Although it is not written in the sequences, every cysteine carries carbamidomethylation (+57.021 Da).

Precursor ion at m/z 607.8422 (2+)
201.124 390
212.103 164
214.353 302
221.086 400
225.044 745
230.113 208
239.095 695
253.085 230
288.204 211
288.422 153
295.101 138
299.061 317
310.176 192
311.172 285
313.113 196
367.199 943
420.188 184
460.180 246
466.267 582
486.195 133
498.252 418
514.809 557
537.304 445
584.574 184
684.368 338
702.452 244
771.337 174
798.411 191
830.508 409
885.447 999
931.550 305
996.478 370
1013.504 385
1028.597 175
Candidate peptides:
1. GEPTQTK[+72.0211]ILR: likely, 70%
Explained peaks: 288.204 = y2 | 514.809 = y8^2 | 702.452 = y5 | 830.508 = y6 | 931.550 = y7 | 1028.597 = y8

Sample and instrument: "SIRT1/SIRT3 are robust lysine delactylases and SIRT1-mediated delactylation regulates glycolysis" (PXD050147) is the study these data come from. Species: Homo sapiens. Proteins were digested with trypsin. The fragmentation method was HCD, and the measurements were made on Q Exactive HF.